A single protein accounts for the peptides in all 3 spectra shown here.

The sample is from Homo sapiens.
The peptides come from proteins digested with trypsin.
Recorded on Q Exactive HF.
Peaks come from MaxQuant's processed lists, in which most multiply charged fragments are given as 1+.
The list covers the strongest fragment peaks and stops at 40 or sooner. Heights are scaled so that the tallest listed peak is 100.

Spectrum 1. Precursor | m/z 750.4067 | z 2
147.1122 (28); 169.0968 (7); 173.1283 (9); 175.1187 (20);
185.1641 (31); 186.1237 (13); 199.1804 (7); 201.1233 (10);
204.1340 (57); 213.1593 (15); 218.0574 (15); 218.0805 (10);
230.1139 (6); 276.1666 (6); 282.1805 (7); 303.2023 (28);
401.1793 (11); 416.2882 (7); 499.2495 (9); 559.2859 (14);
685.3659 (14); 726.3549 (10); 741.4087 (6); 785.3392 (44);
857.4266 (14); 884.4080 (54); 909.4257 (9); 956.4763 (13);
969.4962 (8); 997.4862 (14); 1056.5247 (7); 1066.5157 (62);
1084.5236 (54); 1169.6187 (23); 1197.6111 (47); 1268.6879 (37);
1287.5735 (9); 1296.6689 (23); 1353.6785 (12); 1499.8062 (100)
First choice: RDEPTGEVLSLVGK
Confidence: high
Annotation: {"1499.8062": "precursor", "1066.5157": "b10-H2O", "204.1340": "y2", "884.4080": "b8", "1084.5236": "b10", "1197.6111": "b11", "785.3392": "b7", "1268.6879": "a12", "185.1641": "internal VL-CO", "147.1122": "y1", "303.2023": "y3", "1296.6689": "b12", "1169.6187": "a11", "213.1593": "internal VL", "997.4862": "b9", "186.1237": "y2-H2O", "401.1793": "b3", "201.1233": "internal LS", "499.2495": "b9²⁺", "173.1283": "internal LS-CO", "969.4962": "a9", "416.2882": "y4", "1056.5247": "a10", "741.4087": "precursor-H2O²⁺"}

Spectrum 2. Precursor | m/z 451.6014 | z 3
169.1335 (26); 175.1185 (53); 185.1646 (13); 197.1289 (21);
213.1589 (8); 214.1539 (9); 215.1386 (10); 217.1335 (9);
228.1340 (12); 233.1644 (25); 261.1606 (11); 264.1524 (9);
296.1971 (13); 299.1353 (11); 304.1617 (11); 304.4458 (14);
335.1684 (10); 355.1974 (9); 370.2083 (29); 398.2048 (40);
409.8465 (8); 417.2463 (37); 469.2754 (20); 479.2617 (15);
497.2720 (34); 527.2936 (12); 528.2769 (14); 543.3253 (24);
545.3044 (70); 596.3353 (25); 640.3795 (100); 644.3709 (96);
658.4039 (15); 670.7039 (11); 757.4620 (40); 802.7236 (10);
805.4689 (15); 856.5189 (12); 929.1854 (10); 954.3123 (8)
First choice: SGGPVVVLVQLER
Confidence: high
Annotation: {"644.3709": "y5", "545.3044": "y4", "175.1185": "y1", "398.2048": "b5", "757.4620": "y6", "417.2463": "y3", "497.2720": "b6", "370.2083": "a5", "169.1335": "internal PV-CO", "596.3353": "b7", "197.1289": "internal PV", "469.2754": "a6", "479.2617": "b6-H2O", "528.2769": "y4-NH3", "185.1646": "internal VL-CO", "296.1971": "internal PVV", "228.1340": "internal VQ", "856.5189": "y7", "527.2936": "y4-H2O", "304.1617": "y2", "299.1353": "b4", "264.1524": "y4-H2O²⁺", "213.1589": "internal VL"}

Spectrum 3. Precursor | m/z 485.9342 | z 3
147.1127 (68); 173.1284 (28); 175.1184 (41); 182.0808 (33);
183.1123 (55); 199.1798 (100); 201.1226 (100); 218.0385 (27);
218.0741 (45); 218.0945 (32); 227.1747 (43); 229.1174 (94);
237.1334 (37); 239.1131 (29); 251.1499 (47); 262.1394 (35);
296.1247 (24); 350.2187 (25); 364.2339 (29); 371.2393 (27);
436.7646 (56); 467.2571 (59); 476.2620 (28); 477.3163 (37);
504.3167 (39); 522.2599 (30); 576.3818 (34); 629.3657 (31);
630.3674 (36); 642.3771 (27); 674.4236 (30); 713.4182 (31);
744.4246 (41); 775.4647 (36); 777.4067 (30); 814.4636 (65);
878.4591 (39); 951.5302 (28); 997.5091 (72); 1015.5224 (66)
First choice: LDLVHTAALM(+15.99)LDK
Confidence: high
Annotation: {"201.1226": "a2", "229.1174": "b2", "997.5091": "y9-H2O", "147.1127": "y1", "1015.5224": "y9", "814.4636": "y8-CH4SO", "878.4591": "y8", "262.1394": "y2", "713.4182": "y7-CH4SO", "522.2599": "y4", "777.4067": "y7", "951.5302": "y9-CH4SO", "642.3771": "y6-CH4SO", "350.2187": "internal LVH"}

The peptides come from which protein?
U5 small nuclear ribonucleoprotein 200 kDa helicase (SNRNP200, O75643).